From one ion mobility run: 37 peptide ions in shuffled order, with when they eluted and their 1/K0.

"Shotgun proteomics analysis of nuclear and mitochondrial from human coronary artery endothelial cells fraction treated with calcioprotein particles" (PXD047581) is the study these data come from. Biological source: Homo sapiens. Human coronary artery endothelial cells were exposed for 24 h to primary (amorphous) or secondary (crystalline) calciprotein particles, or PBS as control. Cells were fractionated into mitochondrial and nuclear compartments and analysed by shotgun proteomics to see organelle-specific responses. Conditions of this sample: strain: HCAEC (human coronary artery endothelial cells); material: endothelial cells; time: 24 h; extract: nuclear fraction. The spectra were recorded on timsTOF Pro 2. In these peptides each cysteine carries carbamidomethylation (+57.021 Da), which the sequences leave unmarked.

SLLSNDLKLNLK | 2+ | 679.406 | 32.5 min | 1.020
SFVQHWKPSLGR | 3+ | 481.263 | 18.6 min | 0.819
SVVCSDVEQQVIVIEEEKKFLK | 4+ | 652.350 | 39.7 min | 0.864
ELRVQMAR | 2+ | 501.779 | 11.3 min | 0.865
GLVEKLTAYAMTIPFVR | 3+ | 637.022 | 51.1 min | 0.928
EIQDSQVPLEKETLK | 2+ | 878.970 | 21.0 min | 1.107
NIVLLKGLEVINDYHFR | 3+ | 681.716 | 44.4 min | 0.946
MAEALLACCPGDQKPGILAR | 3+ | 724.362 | 30.9 min | 0.930
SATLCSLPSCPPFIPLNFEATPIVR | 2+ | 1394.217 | 51.9 min | 1.359
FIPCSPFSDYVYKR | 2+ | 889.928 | 34.3 min | 1.110
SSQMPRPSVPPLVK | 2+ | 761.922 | 24.2 min | 1.018
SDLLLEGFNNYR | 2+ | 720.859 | 38.4 min | 1.010
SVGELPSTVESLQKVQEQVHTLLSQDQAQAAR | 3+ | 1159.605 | 47.4 min | 1.287
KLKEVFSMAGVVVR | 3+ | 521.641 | 28.0 min | 0.810
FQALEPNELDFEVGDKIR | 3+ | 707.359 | 40.2 min | 0.976
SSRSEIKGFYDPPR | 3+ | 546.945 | 13.5 min | 0.858
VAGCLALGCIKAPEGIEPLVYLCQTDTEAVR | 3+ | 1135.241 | 49.2 min | 1.164
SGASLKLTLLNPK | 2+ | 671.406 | 27.8 min | 1.007
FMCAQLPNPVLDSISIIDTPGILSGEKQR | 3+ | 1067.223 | 51.9 min | 1.101
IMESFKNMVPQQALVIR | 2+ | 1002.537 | 40.5 min | 1.213
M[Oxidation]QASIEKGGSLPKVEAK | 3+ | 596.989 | 12.6 min | 0.930
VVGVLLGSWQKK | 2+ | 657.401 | 27.1 min | 1.012
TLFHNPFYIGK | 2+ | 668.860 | 33.4 min | 1.003
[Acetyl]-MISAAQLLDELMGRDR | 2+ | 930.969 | 54.3 min | 1.199
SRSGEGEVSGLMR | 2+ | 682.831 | 12.3 min | 0.954
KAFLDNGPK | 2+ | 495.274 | 9.6 min | 0.859
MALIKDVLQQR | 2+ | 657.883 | 27.9 min | 1.012
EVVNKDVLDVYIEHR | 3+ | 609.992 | 28.4 min | 0.883
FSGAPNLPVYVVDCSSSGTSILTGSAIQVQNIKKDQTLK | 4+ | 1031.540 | 45.3 min | 1.193
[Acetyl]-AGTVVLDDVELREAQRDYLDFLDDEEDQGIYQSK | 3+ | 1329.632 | 51.4 min | 1.257
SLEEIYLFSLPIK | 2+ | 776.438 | 51.3 min | 1.076
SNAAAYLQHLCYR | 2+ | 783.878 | 24.5 min | 1.078
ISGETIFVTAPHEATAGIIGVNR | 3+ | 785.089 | 39.4 min | 1.075
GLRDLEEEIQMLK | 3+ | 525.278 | 42.0 min | 0.802
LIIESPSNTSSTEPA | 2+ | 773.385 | 27.2 min | 1.006
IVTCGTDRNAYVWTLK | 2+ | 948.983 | 27.5 min | 1.165
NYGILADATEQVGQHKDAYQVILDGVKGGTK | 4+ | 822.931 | 40.8 min | 1.038